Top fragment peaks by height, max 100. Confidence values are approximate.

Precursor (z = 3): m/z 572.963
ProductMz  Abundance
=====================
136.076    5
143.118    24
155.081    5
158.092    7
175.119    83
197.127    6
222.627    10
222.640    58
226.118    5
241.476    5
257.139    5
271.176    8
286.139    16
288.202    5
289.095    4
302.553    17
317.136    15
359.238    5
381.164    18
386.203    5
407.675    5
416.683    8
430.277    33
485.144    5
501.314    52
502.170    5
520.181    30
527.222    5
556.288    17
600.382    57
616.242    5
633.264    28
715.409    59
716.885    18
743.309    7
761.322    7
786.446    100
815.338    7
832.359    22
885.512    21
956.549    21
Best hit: QC(cam)SSGLQAVADVAAAIR (0.99)
PTMs: carbamidomethylation on C2
Molecular formula: C70H121N23O25S
Monoisotopic mass: 1715.8625 Da
Bond coverage: 13 of 16
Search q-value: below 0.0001
From protein: acetyl-CoA C-acyltransferase (KK1_027377, A0A151S7N8)
Residues: 134-150
Protein's organism: Cajanus cajan
Residues the ladder does not order: Q1-C2, S3-G5
Peak labels:
175.12,y1+
288.20,y2+
359.24,y3+
430.28,y4+
501.31,y5+
600.38,y6+
715.41,y7+
786.45,y8+
885.51,y9+
956.55,y10+
289.10,b2+
520.18,b5+
633.26,b6+
761.32,b7+
832.36,b8+
158.09,y1-NH3+
271.18,y2-NH3+
502.17,b5-H2O+
616.24,b6-NH3+
743.31,b7-H2O+
815.34,b8-NH3+
286.14,int VAD
386.20,int SGLQ

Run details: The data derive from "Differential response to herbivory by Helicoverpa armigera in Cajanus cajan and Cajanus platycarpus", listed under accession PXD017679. The sample analysed here came from Cajanus cajan. Experimental condition: material: leaf. Enzymatic digestion was performed using trypsin. Recorded on Q Exactive HF.